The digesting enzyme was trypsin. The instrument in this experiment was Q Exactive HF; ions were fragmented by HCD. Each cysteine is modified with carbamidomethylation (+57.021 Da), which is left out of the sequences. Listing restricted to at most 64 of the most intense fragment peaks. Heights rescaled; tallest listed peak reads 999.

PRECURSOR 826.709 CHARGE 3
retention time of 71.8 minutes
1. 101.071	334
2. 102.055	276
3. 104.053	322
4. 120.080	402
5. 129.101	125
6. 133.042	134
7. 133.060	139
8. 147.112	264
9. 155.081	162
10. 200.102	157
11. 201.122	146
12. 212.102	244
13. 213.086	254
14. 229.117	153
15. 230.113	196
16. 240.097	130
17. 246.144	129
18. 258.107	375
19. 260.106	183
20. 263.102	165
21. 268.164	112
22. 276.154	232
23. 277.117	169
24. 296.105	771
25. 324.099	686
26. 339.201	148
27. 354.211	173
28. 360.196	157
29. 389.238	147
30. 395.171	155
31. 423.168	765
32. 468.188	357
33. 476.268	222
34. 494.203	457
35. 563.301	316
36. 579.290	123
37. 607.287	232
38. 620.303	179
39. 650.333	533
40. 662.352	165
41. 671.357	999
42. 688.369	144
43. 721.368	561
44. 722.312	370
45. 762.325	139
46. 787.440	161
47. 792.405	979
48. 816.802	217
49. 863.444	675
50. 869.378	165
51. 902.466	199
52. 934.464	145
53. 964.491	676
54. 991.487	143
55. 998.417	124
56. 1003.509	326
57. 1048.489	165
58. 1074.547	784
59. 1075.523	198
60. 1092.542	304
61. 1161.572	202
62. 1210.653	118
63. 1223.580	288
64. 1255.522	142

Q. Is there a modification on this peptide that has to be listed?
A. No.

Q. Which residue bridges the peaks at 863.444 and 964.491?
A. The match is threonine (T): gap 101.047, residue mass 101.048.

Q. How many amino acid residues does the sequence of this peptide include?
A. Its length is 22 residues.

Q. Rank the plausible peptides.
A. CYVALDFEQEMQTAAASSSLEK
Match confidence: 99%

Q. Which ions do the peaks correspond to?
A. Q immonium (101.071) | E immonium (102.055) | M immonium (104.053) | F immonium (120.080) | y1-H2O (129.101) | a1 (133.042) | y1 (147.112) | int. SL (201.122) | int. QT-H2O (212.102) | int. LD (229.117) | int. QT (230.113) | int. EQ-H2O (240.097) | int. EQ (258.107) | int. MQ (260.106) | int. DF (263.102) | y2 (276.154) | int. FE (277.117) | a2 (296.105) | b2 (324.099) | y3 (389.238) | a3 (395.171) | b3 (423.168) | y4 (476.268) | b4 (494.203) | y5 (563.301) | a5 (579.290) | b5 (607.287) | y6 (650.333) | y7 (721.368) | b6 (722.312) | y8 (792.405) | y9 (863.444) | b7 (869.378) | y10 (964.491) | b8 (998.417) | y11-H2O (1074.547) | y11-NH3 (1075.523) | y11 (1092.542) | y12 (1223.580) | b10 (1255.522)

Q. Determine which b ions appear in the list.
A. b2, b3, b4, b5, b6, b7, b8 and b10.

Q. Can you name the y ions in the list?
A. y1, y2, y3, y4, y5, y6, y7, y8, y9, y10, y11 and y12.

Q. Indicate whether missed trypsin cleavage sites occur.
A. The peptide contains none.